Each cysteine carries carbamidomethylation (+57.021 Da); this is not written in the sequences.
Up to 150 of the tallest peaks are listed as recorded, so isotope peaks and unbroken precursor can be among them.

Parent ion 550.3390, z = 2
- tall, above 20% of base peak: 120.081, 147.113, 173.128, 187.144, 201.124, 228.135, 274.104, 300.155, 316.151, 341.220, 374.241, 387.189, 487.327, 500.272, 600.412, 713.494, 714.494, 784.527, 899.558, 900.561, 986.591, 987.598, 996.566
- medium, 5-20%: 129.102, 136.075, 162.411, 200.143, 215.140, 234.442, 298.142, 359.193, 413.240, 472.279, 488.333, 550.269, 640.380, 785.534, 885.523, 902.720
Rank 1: LSDALLLNIK
Confidence in the match: 99%
Formula: C50H90N12O15
Mass error: -1.3 ppm
Share of listed intensity explained: 84%
Bonds covered: 8 of 9
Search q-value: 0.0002
Assigned peaks:
- y1, 147.113
- y3, 374.241
- y4, 487.327
- y5, 600.412
- y6, 713.494
- y7, 784.527
- y8, 899.558
- y9, 986.591
- b2, 201.124
- b3, 316.151
- b4, 387.189
- b5, 500.272
- y1-H2O, 129.102
- b3-H2O, 298.142
- a2, 173.128
- a4, 359.193
- a5, 472.279
- int. LN, 228.135
- int. SDA, 274.104
- int. DAL, 300.155
- int. LLN, 341.220
- int. DALL, 413.240
- y4 isotope, 488.333
- y6 isotope, 714.494
- y7 isotope, 785.534
- y8 isotope, 900.561
- y9 isotope, 987.598

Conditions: Species in the dataset: Ramazzottius varieornatus and Hypsibius exemplaris. The sample: material: storage cells; treatment: starved 48 h. The proteins were cleaved with trypsin. Spectra from Orbitrap Exploris 480, fragmentation method HCD.